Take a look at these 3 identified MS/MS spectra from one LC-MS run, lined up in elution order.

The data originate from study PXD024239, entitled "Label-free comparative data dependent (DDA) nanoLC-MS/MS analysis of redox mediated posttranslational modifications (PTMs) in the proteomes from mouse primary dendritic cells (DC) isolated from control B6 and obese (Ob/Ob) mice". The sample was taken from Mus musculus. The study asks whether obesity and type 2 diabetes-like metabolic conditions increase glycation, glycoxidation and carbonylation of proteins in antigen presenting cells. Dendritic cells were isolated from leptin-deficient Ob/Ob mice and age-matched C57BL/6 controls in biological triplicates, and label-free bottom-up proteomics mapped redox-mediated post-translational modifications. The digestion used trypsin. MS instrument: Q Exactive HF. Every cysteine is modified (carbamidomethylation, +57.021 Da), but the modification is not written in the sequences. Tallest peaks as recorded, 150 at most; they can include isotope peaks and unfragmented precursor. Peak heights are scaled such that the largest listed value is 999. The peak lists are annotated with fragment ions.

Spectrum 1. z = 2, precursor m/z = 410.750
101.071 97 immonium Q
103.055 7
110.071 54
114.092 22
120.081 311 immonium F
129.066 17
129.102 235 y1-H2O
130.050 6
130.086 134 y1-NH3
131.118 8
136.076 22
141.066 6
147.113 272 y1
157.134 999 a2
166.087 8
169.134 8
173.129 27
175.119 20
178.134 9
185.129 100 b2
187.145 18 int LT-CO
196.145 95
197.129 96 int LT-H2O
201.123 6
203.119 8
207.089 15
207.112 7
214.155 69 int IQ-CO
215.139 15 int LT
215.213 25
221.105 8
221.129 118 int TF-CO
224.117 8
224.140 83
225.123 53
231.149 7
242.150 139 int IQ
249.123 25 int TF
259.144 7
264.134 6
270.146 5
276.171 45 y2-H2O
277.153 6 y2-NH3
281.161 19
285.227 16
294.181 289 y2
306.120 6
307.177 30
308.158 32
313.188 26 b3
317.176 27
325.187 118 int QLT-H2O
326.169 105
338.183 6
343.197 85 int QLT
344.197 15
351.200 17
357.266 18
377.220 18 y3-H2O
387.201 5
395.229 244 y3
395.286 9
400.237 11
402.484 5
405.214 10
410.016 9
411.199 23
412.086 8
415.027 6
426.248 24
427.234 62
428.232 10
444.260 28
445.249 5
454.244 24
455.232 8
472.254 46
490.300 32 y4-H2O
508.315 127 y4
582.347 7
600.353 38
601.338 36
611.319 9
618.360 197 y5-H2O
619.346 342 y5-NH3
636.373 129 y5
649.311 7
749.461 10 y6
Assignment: AIQLTFK
How sure: 0.99
PTMs: none
Measured neutral mass: 819.485 Da

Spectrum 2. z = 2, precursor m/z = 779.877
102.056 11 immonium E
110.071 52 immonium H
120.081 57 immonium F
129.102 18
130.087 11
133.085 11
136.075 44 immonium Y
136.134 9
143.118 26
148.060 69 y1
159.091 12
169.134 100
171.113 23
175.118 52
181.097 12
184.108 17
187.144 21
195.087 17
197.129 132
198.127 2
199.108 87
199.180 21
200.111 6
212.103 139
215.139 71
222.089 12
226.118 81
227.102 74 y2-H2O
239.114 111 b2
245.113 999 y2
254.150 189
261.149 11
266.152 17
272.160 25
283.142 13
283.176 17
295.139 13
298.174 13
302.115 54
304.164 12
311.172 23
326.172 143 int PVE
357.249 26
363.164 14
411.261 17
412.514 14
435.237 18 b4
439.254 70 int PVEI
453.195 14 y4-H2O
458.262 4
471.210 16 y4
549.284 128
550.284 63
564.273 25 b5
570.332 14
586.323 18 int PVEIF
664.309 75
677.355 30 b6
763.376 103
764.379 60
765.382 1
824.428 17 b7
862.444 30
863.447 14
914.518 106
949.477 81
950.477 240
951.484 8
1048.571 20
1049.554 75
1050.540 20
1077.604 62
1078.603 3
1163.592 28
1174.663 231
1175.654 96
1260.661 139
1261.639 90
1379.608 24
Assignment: THPVEIFYTPEPE
How sure: 0.99
PTMs: none
Measured neutral mass: 1557.739 Da

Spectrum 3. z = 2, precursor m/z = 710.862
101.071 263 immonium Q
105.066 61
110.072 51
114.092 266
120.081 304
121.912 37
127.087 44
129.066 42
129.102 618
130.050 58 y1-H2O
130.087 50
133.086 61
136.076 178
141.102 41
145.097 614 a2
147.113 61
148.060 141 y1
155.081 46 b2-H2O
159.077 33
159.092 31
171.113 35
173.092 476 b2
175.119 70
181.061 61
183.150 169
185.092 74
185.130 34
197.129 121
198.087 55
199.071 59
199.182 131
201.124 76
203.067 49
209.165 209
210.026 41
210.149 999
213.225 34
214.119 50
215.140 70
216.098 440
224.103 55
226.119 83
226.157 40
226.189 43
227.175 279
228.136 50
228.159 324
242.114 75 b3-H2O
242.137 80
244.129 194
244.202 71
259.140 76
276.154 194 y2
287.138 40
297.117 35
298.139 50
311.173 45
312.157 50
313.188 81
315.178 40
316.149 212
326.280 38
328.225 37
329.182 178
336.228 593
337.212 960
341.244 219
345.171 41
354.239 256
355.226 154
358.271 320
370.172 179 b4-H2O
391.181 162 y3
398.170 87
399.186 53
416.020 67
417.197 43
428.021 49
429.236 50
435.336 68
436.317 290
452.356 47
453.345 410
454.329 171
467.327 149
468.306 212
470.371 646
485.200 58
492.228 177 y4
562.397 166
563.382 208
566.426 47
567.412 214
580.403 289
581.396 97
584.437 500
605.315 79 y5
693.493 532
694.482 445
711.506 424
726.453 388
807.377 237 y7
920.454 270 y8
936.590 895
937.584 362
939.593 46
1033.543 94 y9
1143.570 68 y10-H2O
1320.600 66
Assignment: TASQLLSDLTDKE
How sure: 0.99
PTMs: none
Measured neutral mass: 1419.709 Da